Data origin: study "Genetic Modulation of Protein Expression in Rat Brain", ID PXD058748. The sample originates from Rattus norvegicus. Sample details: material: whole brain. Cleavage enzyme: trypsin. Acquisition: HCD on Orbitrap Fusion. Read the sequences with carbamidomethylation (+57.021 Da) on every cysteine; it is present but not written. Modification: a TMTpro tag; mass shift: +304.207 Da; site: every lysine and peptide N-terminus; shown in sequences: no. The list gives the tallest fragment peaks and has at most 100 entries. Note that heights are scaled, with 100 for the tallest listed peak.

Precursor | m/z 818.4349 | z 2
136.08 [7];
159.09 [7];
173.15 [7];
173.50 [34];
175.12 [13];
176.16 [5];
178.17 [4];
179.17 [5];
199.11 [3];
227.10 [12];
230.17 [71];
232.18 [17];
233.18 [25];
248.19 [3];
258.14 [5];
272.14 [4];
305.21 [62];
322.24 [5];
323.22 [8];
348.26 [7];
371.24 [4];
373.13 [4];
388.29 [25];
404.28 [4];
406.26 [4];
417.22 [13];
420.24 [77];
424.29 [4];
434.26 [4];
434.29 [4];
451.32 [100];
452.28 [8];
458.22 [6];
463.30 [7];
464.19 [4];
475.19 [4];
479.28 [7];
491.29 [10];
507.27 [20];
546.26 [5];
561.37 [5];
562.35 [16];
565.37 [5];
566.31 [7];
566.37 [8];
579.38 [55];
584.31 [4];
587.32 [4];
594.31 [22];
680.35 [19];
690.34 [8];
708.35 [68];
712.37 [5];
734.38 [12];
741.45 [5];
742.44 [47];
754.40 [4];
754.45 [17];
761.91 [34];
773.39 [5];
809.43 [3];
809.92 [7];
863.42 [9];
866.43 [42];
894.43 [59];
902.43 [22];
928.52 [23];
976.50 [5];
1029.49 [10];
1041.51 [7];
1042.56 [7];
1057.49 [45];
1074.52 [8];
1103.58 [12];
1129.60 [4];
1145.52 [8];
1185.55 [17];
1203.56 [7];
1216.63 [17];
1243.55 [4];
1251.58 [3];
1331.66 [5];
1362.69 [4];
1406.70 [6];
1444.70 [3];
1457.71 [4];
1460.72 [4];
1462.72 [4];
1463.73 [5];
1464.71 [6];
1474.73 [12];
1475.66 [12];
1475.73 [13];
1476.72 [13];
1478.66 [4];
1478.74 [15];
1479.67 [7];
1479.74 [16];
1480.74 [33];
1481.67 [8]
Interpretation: DSSNWYQK [very high]
Calculated monoisotopic mass: 1634.8550 Da | Share of listed intensity explained: 53% | Bonds covered: 7 of 7 | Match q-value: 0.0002 | From protein: Inositol polyphosphate 5-phosphatase OCRL (Ocrl, D3ZGS3) | Position in protein: 131-138 | Residues whose order the peaks leave open: none
Peak annotations: {"y1": 451.32, "y2": 579.38, "y3": 742.44, "y4": 928.52, "y5": 1042.56, "y6": 1129.60, "y7": 1216.63, "b1": 420.24, "b2": 507.27, "b3": 594.31, "b4": 708.35, "b5": 894.43, "b6": 1057.49, "b7": 1185.55, "y1-NH3": 434.29, "y2-H2O": 561.37, "y2-NH3": 562.35, "b4-H2O": 690.34, "a2": 479.28, "a3": 566.31, "a4": 680.35, "a5": 866.43, "a6": 1029.49, "prec-H2O^2": 809.43, "prec-NH3^2": 809.92, "int(NWY)": 464.19, "int(SSNW)": 475.19, "imm(Y)": 136.08, "imm(W)": 159.09, "intact tag": 305.21}